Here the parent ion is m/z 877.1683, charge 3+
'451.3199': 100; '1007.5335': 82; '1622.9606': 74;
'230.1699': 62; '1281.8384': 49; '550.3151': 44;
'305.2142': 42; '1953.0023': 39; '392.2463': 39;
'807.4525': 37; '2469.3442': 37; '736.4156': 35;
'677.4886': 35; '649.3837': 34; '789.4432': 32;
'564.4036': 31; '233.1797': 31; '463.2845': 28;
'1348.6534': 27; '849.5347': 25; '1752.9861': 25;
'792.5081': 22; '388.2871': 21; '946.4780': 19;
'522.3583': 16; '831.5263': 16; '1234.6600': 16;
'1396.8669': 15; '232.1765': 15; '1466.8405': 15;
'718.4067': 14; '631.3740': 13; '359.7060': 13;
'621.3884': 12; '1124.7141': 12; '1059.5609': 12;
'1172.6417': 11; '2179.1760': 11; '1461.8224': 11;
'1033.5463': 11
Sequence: [TMTpro]-SASVSAAEPEDK[TMTpro]GDIIK[TMTpro]
Match probability: 99%
Formula: C96[13C]21H196N22[15N]6O38
Precursor error: +1.5 ppm
From protein: Intermembrane lipid transfer protein VPS13A (Vps13a, Q5H8C4)
Protein positions: 1017-1033
Species: Mus musculus
Neutral mass: 2628.483 Da
Explained peaks:
- 305.21: whole tag
- 392.25: b1+
- 451.32: y1+
- 463.28: b2+
- 550.32: b3+
- 564.40: y2+
- 621.39: a4+
- 631.37: b4-H2O+
- 649.38: b4+
- 677.49: y3+
- 718.41: b5-H2O+
- 736.42: b5+
- 789.44: b6-H2O+
- 792.51: y4+
- 807.45: b6+
- 831.53: y5-H2O+
- 849.53: y5+
- 946.48: PEDK[TMTpro]GD internal
- 1007.53: b8+
- 1033.55: b15++
- 1281.84: y6+
- 1348.65: b11+
- 1396.87: y7+
- 1622.96: y9+
- 1953.00: b14+
- 2179.18: b16+

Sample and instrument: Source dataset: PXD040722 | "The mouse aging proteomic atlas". Species of origin: Mus musculus. Sample conditions: strain: C57BL/6J; genotype: wild type; mixed in run: ages 6, 15, 24 and 30 months. The proteins were cleaved with trypsin. Acquired on Orbitrap Fusion Lumos.